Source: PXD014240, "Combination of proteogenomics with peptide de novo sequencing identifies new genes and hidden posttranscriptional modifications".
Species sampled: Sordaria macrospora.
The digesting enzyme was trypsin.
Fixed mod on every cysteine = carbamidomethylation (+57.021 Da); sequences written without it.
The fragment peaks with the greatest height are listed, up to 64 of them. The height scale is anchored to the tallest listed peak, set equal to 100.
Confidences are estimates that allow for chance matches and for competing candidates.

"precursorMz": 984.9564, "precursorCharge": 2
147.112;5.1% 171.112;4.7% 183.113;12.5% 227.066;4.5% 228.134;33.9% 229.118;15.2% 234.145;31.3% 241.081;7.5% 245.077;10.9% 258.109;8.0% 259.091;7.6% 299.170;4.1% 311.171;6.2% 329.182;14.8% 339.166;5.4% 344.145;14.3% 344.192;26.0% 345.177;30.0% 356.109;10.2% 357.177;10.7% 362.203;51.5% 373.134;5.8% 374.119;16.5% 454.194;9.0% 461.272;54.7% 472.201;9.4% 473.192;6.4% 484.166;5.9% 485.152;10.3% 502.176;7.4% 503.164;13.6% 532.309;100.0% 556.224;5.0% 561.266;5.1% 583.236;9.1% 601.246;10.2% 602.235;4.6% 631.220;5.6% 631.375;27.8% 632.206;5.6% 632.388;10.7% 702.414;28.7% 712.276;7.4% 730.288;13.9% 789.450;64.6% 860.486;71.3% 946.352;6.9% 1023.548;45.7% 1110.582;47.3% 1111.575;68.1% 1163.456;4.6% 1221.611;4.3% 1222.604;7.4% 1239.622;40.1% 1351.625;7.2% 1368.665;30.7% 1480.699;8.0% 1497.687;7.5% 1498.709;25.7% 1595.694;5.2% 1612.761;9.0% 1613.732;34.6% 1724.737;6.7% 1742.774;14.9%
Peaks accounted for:
147.112 y1
171.112 int. AV
227.066 int. ED-H2O
228.134 b3
229.118 int. VE
234.145 y2
241.081 int. EE-H2O
245.077 int. ED
259.091 int. EE
299.170 int. AVQ
329.182 a4
339.166 b4-H2O
344.145 int. VED
344.192 y3-H2O
345.177 y3-NH3
356.109 int. EDE-H2O
357.177 b4
362.203 y3
374.119 int. EDE
454.194 b5-H2O
461.272 y4
472.201 b5
503.164 int. EDEE
532.309 y5
583.236 b6-H2O
601.246 b6
631.375 y6
702.414 y7
712.276 b7-H2O
730.288 b7
789.450 y8
860.486 y9
1023.548 y10
1110.582 y11
1221.611 y12-H2O
1222.604 y12-NH3
1239.622 y12
1351.625 y13-NH3
1368.665 y13
1595.694 y15-NH3
1724.737 y16-NH3
Sequence: GAVEDEEESYASAVAVQSK (0.99)
Modifications: none | Explained intensity: 77% | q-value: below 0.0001 | From protein: IVY1 protein (SMACR_05470, A0A8S8ZIE2) | Position in protein: 191-209 | Stretches of unproven order: G1-V3